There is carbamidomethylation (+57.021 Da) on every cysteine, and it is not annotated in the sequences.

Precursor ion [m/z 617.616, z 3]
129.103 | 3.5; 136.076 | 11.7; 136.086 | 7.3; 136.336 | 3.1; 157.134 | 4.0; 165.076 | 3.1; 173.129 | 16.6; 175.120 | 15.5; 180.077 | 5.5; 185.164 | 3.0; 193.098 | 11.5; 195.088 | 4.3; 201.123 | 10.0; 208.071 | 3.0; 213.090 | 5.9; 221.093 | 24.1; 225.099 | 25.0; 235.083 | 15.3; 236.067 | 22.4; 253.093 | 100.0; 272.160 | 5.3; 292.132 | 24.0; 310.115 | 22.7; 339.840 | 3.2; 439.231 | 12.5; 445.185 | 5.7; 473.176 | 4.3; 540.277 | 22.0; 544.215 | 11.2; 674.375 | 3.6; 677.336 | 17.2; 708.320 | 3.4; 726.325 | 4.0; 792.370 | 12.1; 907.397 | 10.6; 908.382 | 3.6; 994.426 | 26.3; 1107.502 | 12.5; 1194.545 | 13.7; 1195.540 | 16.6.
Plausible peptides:
- DHGYALSLSDDHTYTR	99%
PTMs: none; Formula: C79H115N23O29; Calculated monoisotopic mass: 1849.8231 Da; Matched intensity: 86%; Order not fixed by the main ion series: D1-H2, Y14-T15
Peaks accounted for:
| m/z | ion |
|---|---|
| 136.076 | imm(Y) |
| 173.129 | int. LS-CO |
| 175.120 | y1+ |
| 193.098 | int. GY-CO |
| 195.088 | int. HG |
| 201.123 | int. LS |
| 221.093 | int. GY |
| 225.099 | a2+ |
| 235.083 | b2-H2O+ |
| 253.093 | b2+ |
| 272.160 | int. ALS |
| 292.132 | int. GYA |
| 310.115 | b3+ |
| 439.231 | y3+ |
| 445.185 | a4+ |
| 473.176 | b4+ |
| 540.277 | y4+ |
| 544.215 | b5+ |
| 677.336 | y5+ |
| 726.325 | b7-H2O+ |
| 792.370 | y6+ |
| 907.397 | y7+ |
| 994.426 | y8+ |
| 1107.502 | y9+ |
| 1194.545 | y10+ |
| 1195.540 | y10+ M+1 |

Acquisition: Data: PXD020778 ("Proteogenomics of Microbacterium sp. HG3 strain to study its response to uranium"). The biological material was derived from Microbacterium sp. Recorded for this sample: strain: HG3. The peptides come from proteins digested with trypsin. Analysis was carried out on Q Exactive HF.